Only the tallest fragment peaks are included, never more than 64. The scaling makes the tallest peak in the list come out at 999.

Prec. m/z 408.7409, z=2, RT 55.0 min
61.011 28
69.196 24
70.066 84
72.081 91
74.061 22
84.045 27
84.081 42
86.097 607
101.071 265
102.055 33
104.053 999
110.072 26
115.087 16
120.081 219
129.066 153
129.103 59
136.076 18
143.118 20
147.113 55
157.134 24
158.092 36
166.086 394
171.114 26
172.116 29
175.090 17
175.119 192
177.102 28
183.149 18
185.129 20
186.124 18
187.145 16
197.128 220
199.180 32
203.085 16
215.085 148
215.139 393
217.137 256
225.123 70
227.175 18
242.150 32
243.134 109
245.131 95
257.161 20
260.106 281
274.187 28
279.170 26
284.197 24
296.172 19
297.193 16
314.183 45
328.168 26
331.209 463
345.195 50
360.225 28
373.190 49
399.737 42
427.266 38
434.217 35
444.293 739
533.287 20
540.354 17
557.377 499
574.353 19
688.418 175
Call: GAMLLGVR
Certainty: almost certain
Modified residues: none | Error: -1.8 ppm | Explained intensity: 69% | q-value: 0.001 | Measured neutral mass: 815.467 Da | Order not shown by the fragments: G1-A2
Marked peaks:
72.08: V immonium
86.10: L/I immonium
101.07: a2
104.05: M immonium
129.07: b2
143.12: int LG-CO
158.09: y1-NH3
171.11: int LG
175.09: int AM-CO
175.12: y1
199.18: int LL-CO
203.09: int AM
217.14: int ML-CO
227.18: int LL
245.13: int ML
257.16: y2-NH3
260.11: b3
274.19: y2
284.20: int LLG
314.18: y3-NH3
331.21: y3
345.20: a4
373.19: b4
399.74: precursor-H2O 2+
427.27: y4-NH3
444.29: y4
540.35: y5-NH3
557.38: y5
688.42: y6

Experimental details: Sample origin: Methylocystis hydrogenophila. Experimental condition: strain: SC2; material: cells. The enzyme used for digestion was trypsin. The instrument in this experiment was Q Exactive.